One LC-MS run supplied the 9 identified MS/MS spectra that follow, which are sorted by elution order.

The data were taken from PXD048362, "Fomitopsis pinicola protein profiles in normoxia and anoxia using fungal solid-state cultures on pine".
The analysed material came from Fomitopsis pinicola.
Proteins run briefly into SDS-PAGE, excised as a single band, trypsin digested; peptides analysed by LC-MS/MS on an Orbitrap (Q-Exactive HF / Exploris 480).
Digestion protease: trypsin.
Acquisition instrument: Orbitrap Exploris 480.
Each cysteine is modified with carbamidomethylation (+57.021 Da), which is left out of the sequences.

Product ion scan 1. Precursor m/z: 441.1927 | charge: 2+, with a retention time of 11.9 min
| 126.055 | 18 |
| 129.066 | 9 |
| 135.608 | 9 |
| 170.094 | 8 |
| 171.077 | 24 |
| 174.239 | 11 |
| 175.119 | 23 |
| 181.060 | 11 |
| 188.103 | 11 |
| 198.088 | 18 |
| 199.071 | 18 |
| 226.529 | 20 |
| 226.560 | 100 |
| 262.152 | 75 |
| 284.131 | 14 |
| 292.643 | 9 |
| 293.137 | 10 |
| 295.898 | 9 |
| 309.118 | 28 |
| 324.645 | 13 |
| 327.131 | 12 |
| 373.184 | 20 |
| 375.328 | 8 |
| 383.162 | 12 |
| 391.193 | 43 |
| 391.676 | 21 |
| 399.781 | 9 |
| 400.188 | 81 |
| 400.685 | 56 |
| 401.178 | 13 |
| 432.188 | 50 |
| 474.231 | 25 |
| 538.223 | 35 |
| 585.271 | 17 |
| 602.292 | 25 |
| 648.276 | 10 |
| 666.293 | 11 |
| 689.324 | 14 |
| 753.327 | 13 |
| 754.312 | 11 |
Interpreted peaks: y1 at 175.12, y2 at 262.15, y3 at 391.19, y4 at 538.22, y5 at 666.29, y6 at 753.33, y3-H2O at 373.18, y4-CH4SO at 474.23, y5-CH4SO at 602.29, y5-H2O at 648.28, y5-H2O(2+) at 324.65, y6-CH4SO at 689.32, b2-H2O at 198.09, b2-NH3 at 199.07, b3-NH3 at 327.13, a2 at 188.10, parent-H2O(2+) at 432.19
Suggested sequence: QSQM(ox)ESR (99%)
Mass error: -0.0 ppm
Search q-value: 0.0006

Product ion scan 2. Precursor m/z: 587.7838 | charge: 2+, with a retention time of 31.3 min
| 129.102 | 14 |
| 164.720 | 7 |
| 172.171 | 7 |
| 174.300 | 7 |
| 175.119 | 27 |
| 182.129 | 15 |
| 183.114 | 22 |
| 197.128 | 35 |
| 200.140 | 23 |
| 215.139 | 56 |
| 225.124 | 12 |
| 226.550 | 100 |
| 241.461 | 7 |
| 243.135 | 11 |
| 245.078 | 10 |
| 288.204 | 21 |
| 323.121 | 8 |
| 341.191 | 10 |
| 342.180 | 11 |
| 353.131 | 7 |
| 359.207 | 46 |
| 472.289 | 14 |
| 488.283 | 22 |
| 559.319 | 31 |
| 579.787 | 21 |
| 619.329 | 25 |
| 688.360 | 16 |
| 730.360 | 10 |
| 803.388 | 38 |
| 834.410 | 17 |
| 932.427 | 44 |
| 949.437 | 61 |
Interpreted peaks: y1 at 175.12, y3 at 359.21, y4 at 472.29, y5 at 559.32, y6 at 688.36, y7 at 803.39, y8 at 932.43, b2 at 243.14, y3-H2O at 341.19, y3-NH3 at 342.18, b2-H2O at 225.12, a2 at 215.14, ED internal at 245.08
Suggested sequence: ELEDESLPSR (99%)
Mass error: +1.4 ppm
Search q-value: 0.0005

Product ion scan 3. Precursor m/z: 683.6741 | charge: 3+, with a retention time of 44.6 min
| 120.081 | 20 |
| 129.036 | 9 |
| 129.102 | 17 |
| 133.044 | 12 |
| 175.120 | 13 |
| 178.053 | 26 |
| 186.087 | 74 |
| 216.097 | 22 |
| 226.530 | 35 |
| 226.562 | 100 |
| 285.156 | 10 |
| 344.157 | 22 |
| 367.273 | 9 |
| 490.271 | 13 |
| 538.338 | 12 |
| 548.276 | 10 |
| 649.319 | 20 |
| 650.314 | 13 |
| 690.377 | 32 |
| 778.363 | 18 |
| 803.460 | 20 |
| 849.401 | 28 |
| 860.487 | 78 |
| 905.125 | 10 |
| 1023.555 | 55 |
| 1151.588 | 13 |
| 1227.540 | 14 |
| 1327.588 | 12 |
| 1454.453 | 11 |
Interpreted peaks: y5 at 548.28, y6 at 649.32, y7 at 778.36, y8 at 849.40, y11 at 1227.54, b2 at 186.09, b3 at 285.16, y1-H2O at 129.10, PNKVV internal at 538.34, imm(F) at 120.08, imm(C(cam)) at 133.04
Suggested sequence: ANVPNKVVACFAETGQTDK (90%)
Mass error: +0.4 ppm
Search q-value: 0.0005

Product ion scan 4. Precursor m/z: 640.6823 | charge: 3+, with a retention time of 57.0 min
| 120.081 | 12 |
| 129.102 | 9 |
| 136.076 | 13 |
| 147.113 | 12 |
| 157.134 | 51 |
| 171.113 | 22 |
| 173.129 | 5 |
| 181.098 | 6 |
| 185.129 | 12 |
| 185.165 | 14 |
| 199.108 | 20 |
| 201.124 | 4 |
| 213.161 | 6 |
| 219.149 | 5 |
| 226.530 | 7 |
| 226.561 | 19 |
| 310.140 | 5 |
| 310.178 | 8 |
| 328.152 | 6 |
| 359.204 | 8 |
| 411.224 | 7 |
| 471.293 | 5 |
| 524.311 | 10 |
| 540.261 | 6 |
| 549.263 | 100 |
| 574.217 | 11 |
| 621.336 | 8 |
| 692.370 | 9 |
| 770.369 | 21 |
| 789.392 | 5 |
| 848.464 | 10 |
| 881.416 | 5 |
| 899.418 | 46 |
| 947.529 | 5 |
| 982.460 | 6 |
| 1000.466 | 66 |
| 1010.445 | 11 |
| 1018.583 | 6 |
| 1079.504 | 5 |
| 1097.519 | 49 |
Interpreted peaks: y3 at 359.20, y5 at 621.34, y6 at 692.37, y8 at 848.46, y9 at 947.53, y10 at 1018.58, b2 at 213.16, a2 at 185.17, imm(F) at 120.08, imm(Y) at 136.08
Suggested sequence: VLFDANNKAVGVAYVPSR (90%)
Mass error: -0.7 ppm
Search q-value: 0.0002
Probably co-isolated: AIPTEMDLTYK/2 at m/z 641.32, with y1 at 147.11, b2 at 185.13, y2 at 310.18, y3 at 411.22, y4 at 524.31, y7 at 899.42, y8 at 1000.47, y9 at 1097.52

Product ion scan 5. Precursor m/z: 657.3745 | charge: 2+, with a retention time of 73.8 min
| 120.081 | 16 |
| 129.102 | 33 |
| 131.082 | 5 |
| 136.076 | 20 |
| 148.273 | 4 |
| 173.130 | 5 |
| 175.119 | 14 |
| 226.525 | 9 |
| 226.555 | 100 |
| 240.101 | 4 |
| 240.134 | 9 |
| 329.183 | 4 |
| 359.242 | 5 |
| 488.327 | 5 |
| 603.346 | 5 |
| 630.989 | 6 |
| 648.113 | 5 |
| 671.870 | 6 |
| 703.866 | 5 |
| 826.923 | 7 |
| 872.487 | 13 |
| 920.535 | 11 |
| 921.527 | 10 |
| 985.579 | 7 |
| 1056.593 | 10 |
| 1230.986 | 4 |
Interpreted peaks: y1 at 175.12, y3 at 359.24, y8 at 872.49, y9 at 985.58, b3 at 329.18, b2-H2O at 240.13
Suggested sequence: EKALGDILDALR (90%)
Mass error: -0.5 ppm
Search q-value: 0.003

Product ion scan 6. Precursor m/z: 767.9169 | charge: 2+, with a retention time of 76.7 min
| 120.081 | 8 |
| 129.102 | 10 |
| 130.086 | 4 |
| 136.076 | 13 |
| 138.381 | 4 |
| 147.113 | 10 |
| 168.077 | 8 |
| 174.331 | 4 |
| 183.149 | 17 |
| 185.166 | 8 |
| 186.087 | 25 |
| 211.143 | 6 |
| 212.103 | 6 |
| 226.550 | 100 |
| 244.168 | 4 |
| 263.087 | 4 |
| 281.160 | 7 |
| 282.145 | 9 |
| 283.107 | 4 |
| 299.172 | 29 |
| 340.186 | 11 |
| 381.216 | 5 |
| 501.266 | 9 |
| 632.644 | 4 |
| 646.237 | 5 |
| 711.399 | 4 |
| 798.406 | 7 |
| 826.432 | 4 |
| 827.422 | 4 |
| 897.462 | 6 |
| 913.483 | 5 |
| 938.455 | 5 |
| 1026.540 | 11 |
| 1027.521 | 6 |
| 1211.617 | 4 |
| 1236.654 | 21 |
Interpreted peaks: y1 at 147.11, y3 at 381.22, y7 at 798.41, y9 at 1026.54, y11 at 1236.65, b2 at 186.09, b3 at 299.17, y1-H2O at 129.10, y1-NH3 at 130.09, b2-H2O at 168.08, b3-H2O at 281.16, b3-NH3 at 282.15, PIE internal at 340.19, imm(F) at 120.08, imm(Y) at 136.08
Suggested sequence: QGIPIEVAQFAYAK (90%)
Mass error: +0.1 ppm
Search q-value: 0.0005

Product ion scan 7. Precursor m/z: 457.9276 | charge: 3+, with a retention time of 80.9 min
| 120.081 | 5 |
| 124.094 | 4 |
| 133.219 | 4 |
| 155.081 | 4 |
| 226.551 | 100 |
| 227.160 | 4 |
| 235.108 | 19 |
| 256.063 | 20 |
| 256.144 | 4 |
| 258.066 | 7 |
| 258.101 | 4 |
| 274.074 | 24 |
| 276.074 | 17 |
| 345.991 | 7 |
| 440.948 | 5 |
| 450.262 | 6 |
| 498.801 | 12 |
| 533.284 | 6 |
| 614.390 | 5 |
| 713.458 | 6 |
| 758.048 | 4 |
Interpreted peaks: y5 at 614.39, y6 at 713.46, y7(2+) at 450.26, y8(2+) at 498.80, a2 at 235.11, imm(F) at 120.08
Suggested sequence: DFLPWVKELPK (90%)
Mass error: +0.8 ppm
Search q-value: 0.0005

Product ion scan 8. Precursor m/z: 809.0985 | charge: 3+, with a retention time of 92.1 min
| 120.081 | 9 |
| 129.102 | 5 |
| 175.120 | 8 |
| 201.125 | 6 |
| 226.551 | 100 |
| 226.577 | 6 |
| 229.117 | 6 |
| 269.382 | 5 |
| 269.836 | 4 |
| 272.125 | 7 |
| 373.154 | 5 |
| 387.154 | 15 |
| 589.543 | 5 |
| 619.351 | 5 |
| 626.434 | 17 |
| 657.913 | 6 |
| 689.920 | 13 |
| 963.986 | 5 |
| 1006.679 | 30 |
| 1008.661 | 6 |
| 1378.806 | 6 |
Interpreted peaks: y1 at 175.12, y5 at 626.43, y9 at 1006.68, y12 at 1378.81, y12(2+) at 689.92, b3 at 272.13, b4 at 387.15, PQM(ox) internal at 373.15, imm(F) at 120.08
Suggested sequence: DGVDIAFVDDPQM(ox)PGLIPLIKR (90%)
Mass error: +0.6 ppm
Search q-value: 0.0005
Protein: Uncharacterized protein (FOMPIDRAFT_161733, S8FP49)
Location: 366-387

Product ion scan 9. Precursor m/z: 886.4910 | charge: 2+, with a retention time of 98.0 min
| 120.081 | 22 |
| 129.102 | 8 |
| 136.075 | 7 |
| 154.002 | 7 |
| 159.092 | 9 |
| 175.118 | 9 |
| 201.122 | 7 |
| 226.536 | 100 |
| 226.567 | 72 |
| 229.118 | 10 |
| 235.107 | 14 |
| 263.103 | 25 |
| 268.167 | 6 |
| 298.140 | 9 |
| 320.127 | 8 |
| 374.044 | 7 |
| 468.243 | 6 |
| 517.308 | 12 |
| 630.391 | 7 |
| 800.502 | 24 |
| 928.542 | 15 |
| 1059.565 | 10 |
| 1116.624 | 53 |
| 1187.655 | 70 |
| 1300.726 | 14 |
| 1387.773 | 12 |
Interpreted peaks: y1 at 175.12, y4 at 517.31, y5 at 630.39, y7 at 800.50, y8 at 928.54, y10 at 1116.62, y11 at 1187.66, y12 at 1300.73, y13 at 1387.77
Suggested sequence: LGVDSIAGMQGLLTQLR (99%)
Mass error: +0.7 ppm
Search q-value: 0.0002
Protein: Defective in cullin neddylation protein (FOMPIDRAFT_1051135, S8E141)
Location: 143-159